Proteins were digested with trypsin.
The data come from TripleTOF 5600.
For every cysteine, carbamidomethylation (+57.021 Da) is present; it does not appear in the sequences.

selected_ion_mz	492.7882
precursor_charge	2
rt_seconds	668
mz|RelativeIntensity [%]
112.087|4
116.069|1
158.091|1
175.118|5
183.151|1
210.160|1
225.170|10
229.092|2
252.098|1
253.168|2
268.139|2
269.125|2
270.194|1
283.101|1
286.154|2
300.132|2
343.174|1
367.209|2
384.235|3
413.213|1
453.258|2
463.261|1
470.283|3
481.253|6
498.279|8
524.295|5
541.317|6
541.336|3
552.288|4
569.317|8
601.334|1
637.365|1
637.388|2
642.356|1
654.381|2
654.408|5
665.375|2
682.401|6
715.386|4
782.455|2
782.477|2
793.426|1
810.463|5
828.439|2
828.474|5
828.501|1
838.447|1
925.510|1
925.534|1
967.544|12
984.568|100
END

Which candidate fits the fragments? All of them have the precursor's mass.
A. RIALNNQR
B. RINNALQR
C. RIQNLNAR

The answer is B, RINNALQR. In terms of matched b and y ions, the counts are 6 for A, 10 for B and 5 for C.

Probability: 0.99
Assigned peaks: {"y1+": 175.118, "y5+": 601.334, "y6+": 715.386, "y7+": 828.474, "b2+": 270.194, "b3+": 384.235, "b4+": 498.279, "b5+": 569.317, "b6+": 682.401, "b7+": 810.463, "y1-NH3+": 158.091, "y2-NH3+": 286.154, "b2-NH3+": 253.168, "b3-NH3+": 367.209, "b4-NH3+": 481.253, "b5-NH3+": 552.288, "b6-NH3+": 665.375, "b7-NH3+": 793.426, "a4+": 470.283, "a6+": 654.408, "prec+": 984.568, "NNA internal": 300.132, "INNA internal": 413.213, "imm. R-NH3": 112.087}